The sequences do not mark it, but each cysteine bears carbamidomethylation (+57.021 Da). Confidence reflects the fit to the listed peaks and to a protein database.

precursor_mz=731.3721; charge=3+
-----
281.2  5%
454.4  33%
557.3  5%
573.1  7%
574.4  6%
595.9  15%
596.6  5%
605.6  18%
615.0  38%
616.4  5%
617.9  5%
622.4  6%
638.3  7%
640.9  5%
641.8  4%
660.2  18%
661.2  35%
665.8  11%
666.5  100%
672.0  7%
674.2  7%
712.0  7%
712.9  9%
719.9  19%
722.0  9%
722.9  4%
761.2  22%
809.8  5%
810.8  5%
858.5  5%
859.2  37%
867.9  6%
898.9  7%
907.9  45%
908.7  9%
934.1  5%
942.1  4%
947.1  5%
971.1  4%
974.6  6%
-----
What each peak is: 454.4 [y8^2], 573.1 [b6], 661.2 [y17^3], 672.0 [b7], 761.2 [y13^2 or y14-98^2], 859.2 [y15^2], 907.9 [y16^2], 942.1 [y17-98^2], 974.6 [b19-98^2]
Best candidate: GPGS(ph)PPVPVLHS(ph)PPRPLTVK, high, 95%
PTMs: phosphorylation on S4 and phosphorylation on S12; Precursor error: -0.5 ppm; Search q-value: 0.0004; Order taken from the database: G1-G3, P8-S12, P13-K20

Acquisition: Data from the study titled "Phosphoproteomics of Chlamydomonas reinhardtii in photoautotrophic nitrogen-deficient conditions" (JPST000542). Conditions of this sample: organism: Chlamydomonas reinhardtii; material: cells; genotype: wild type; medium: photoautotrophic, nitrogen-deficient, air with 5% CO2. Proteins were proteolysed with trypsin. Recorded on LTQ Orbitrap. Fragments were measured at unit resolution, so match them within 0.5 m/z.